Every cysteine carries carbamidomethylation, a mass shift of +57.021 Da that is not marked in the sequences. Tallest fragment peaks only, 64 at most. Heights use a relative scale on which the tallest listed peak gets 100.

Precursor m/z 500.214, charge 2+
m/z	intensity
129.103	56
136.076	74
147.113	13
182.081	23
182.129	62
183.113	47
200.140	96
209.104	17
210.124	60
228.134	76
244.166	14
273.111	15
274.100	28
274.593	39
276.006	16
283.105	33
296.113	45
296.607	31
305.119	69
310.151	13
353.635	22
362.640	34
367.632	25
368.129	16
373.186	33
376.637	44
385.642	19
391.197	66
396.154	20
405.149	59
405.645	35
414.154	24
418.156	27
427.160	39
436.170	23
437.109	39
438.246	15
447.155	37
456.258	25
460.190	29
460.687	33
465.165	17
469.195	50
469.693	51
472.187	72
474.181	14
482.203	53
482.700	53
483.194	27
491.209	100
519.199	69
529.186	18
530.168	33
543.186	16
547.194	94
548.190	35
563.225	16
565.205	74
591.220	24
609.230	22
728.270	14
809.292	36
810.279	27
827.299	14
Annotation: 147.113 -> y1 | 456.258 -> y4 | 609.230 -> y5 | 305.119 -> y5^2 | 228.134 -> b2 | 391.197 -> b3 | 376.637 -> b6^2 | 427.160 -> b7^2 | 129.103 -> y1-H2O | 438.246 -> y4-H2O | 591.220 -> y5-H2O | 296.113 -> y5-H2O^2 | 296.607 -> y5-NH3^2 | 210.124 -> b2-H2O | 373.186 -> b3-H2O | 367.632 -> b6-H2O^2 | 368.129 -> b6-NH3^2 | 418.156 -> b7-H2O^2 | 200.140 -> a2 | 491.209 -> p-H2O^2 | 310.151 -> internal-AHT | 136.076 -> immonium Y
Shortlist:
  QVYDAHTK with a calcium ion in place of two protons (+37.947 Da); the site is not settled | 90%
Protein match: Caveolin-1 (CAV1, Q03135); Protein positions: 40-47; Organism: Homo sapiens

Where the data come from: Source species: Homo sapiens. Lens regions homogenized and split into water-soluble, urea-soluble and urea-insoluble fractions; reduced, alkylated, trypsin-digested, STAGE-tip cleaned; nanoLC C18 90-min gradient, Q Exactive Plus, data-dependent HCD MS/MS. Experimental condition: material: lens fiber cells; extract: urea-insoluble fraction. The digest was prepared with trypsin. Fragmentation technique: HCD.